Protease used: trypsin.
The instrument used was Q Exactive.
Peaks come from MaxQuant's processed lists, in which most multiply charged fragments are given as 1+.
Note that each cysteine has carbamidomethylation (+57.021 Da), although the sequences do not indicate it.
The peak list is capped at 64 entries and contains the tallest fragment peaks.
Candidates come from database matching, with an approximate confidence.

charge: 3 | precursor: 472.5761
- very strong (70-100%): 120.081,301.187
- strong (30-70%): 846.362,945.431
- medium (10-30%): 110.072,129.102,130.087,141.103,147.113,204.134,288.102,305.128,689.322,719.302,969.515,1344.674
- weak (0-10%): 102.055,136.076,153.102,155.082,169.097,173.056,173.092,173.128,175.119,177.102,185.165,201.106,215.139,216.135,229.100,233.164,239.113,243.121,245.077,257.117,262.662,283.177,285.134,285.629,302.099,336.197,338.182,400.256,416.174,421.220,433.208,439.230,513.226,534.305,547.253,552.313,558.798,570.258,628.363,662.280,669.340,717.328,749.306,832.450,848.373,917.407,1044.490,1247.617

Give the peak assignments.
y1+ +K 147.11 | y2+ +G 204.13 | y3+ +P 301.19 | y4+ +V 400.26 | y6+ +EV 628.36 | y8+ +GF 832.45 | y9+ +H 969.52 | y10++ +F 558.80 | y11+ +M 1247.62 | y12+ +P 1344.67 | b2+ +AP 169.10 | b8+ 917.41 | y1-H2O+ 129.10 | y1-NH3+ 130.09 | y3-H2O+ 283.18 | a2+ 141.10 | internal-PG 155.08 | internal-PM-CO 201.11 | internal-PM 229.10 | internal-FH 285.13 | internal-MFH 416.17 | internal-GFEV 433.21 | internal-PMFH 513.23 | E immonium 102.06 | H immonium 110.07 | F immonium 120.08

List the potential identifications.
APMFHGFEVVPGK [high]

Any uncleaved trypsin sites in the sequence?
Missed cleavages: none.

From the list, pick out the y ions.
y1, y2, y3, y4, y6, y8, y9, y10, y11 and y12.

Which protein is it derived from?
Nucleolar RNA-binding protein, putative (Tb08.12O16.300, Q57YF7), residues 2 to 14.

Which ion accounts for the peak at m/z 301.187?
Peak m/z 301.187 -> y3+: the last 3 residues (PGK), charge 1+.